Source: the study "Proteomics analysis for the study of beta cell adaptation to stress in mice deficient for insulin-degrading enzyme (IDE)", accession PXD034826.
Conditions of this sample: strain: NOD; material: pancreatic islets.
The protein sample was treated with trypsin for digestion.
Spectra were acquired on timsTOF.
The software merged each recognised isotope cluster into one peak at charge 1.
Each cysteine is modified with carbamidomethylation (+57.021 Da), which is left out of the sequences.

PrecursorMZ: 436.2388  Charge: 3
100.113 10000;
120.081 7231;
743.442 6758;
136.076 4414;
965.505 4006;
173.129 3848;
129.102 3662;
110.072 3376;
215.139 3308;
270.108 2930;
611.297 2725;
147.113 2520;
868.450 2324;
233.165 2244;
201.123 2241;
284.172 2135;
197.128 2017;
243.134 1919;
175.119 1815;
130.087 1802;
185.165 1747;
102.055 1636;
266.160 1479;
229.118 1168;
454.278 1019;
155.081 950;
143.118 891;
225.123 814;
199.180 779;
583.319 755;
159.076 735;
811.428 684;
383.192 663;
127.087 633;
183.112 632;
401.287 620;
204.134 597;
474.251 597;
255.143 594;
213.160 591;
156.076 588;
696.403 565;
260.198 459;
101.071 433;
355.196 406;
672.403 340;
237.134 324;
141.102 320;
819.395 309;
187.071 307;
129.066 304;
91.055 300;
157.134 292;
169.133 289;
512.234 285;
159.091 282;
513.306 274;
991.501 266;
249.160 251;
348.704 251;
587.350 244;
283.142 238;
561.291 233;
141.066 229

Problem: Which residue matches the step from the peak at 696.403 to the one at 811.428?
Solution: The gap equals 115.025 and corresponds to aspartate (D), which has a residue mass of 115.027.

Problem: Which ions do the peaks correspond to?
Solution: {"y9": 965.505, "y1-H2O": 129.102, "imm(H)": 110.072, "a2": 215.139, "internal-PGD": 270.108, "b6": 611.297, "y1": 147.113, "y8": 868.450, "y2": 284.172, "b2": 243.134, "y1-NH3": 130.087, "a1": 102.055, "y2-H2O": 266.160, "y4": 454.278, "b2-H2O": 225.123, "y5": 583.319, "y7": 811.428, "internal-PGDL": 383.192, "y9-H2O++": 474.251, "y6": 696.403, "internal-PGDLE": 512.234, "y6++": 348.704}

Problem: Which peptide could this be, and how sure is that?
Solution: ELVPGDLEAVHK [firm, 99%]

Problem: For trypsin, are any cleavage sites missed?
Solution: No missed sites.

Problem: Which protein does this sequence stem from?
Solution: Solute carrier family 38 member 10 (Slc38a10, Q5I012), residues 846 to 857.

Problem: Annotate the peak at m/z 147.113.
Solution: That peak, m/z 147.113, is y1: the last residue (K), charge 1+.

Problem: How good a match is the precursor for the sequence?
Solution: +1.3 ppm, based on a calculated m/z of 436.2382.